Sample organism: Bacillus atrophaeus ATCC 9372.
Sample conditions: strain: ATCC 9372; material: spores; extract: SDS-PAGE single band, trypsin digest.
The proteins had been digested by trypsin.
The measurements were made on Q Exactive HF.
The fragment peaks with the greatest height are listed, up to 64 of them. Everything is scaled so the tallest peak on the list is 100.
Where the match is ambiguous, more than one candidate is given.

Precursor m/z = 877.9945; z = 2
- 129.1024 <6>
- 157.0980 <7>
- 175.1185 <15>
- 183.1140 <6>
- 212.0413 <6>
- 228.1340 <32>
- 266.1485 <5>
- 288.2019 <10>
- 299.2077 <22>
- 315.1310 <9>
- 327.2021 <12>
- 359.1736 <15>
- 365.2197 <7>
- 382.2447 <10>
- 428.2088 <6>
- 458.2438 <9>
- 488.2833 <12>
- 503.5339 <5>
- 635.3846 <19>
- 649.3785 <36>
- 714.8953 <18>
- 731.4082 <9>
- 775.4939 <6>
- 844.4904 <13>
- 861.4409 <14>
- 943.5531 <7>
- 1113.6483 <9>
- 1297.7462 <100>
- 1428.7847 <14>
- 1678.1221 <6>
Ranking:
#1 VGAVMPSGLVIKDAELR [0.99]
Calculated mass: 1753.9760 Da
Bonds covered: 11 of 16
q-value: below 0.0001
Protein match: tRNA-binding domain-containing protein (BATR1942_12715, A0ABM5LZX0)
Protein's organism: Bacillus atrophaeus
Observed mass: 1753.974 Da
Stretches of unproven order: V1-G2, P6-S7, G8-L9, K12-D13, A14-E15
Matched peaks:
129.1024,a2
157.0980,b2
175.1185,y1
228.1340,b3
288.2019,y2
299.2077,a4
327.2021,b4
359.1736,int GAVM
458.2438,b5
488.2833,y4
649.3785,y12^2
714.8953,y13^2
731.4082,y6
844.4904,y7
943.5531,y8
1113.6483,y10
1297.7462,y12
1428.7847,y13